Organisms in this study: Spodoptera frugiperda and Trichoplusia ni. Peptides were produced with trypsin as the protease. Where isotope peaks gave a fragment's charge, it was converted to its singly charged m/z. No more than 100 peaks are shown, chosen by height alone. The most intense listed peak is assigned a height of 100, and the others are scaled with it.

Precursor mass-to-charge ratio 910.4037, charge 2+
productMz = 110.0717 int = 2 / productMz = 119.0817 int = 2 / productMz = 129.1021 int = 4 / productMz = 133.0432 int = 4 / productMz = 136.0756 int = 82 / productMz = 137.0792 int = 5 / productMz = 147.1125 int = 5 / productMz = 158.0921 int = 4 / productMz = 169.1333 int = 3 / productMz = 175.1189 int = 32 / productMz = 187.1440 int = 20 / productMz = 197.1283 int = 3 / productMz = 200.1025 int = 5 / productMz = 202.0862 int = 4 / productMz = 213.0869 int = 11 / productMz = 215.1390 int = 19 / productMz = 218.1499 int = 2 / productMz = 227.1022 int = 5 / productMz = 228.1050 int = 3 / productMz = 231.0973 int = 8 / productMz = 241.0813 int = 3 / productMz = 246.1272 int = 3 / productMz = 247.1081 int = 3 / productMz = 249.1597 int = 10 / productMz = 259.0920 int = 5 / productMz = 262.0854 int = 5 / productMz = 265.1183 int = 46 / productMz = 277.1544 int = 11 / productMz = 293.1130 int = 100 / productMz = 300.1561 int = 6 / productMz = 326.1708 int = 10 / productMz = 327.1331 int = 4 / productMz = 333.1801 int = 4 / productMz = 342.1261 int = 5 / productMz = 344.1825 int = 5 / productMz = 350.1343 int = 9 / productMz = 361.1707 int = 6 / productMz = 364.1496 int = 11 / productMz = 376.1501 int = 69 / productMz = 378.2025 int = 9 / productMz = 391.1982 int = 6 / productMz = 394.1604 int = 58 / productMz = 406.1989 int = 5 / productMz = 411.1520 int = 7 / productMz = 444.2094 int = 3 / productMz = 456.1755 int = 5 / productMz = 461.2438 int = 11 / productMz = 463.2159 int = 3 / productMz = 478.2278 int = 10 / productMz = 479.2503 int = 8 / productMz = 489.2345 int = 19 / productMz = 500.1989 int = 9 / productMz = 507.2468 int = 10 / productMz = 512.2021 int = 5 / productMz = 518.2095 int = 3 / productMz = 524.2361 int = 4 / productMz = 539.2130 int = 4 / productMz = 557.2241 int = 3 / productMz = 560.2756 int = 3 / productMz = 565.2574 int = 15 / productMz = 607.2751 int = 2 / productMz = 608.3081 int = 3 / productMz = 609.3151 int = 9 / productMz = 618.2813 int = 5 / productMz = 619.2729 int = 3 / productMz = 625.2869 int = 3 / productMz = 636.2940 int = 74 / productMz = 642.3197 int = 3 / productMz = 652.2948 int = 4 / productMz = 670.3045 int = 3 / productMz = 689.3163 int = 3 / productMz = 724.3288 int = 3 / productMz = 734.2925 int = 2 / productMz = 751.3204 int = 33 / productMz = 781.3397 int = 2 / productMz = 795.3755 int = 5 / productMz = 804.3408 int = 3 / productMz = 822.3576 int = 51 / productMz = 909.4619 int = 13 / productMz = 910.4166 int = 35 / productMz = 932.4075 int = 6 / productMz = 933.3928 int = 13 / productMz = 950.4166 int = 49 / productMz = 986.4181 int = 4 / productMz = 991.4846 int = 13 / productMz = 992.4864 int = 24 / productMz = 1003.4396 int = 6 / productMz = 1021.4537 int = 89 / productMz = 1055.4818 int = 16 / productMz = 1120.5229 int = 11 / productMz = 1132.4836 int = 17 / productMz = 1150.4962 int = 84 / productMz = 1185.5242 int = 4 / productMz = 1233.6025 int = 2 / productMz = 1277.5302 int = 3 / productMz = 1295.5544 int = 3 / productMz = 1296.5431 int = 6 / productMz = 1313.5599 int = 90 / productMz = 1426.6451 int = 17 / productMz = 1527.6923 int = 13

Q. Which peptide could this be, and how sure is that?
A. YETLYEAQADASSSER (prob. 0.99)

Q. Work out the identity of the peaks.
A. 293.1130 is b2, 1313.5599 is y12, 1021.4537 is y10, 1150.4962 is y11, 136.0756 is immonium Y, 636.2940 is y6, 376.1501 is b3-H2O, 394.1604 is b3, 822.3576 is y8, 950.4166 is y9, 265.1183 is a2, 751.3204 is y7, 175.1189 is y1, 187.1440 is int. TL-CO, 489.2345 is b4-H2O, 215.1390 is int. TL, 1132.4836 is y11-H2O, 1426.6451 is y13, 565.2574 is y5, 1527.6923 is y14, 933.3928 is y9-NH3, 364.1496 is int. YEA, 213.0869 is int. ET-H2O, 277.1544 is int. LY, 326.1708 is int. ETL-H2O, 507.2468 is b4, 478.2278 is y4, 249.1597 is int. LY-CO, 378.2025 is int. TLY, 231.0973 is int. ET, 479.2503 is a4, 932.4075 is y9-H2O, 1003.4396 is y10-H2O, 1296.5431 is y12-NH3, 618.2813 is y6-H2O, 137.0792 is immonium Y isotope, 344.1825 is int. ETL, 406.1989 is int. LYE, 200.1025 is int. AQ, 652.2948 is b5-H2O, 158.0921 is y1-NH3, 670.3045 is b5, 619.2729 is y6-NH3, 197.1283 is int. TL-H2O, 1295.5544 is y12-H2O, 804.3408 is y8-H2O, 781.3397 is b6-H2O, 734.2925 is y7-NH3

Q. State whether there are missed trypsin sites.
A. None present.

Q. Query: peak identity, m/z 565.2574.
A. Peak m/z 565.2574 -> y5: the last 5 residues (SSSER), charge 1+.

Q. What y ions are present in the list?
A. y1, y4, y5, y6, y7, y8, y9, y10, y11, y12, y13 and y14.

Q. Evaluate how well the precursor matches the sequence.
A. The deviation from the calculated m/z of 910.4027 is +1.1 ppm.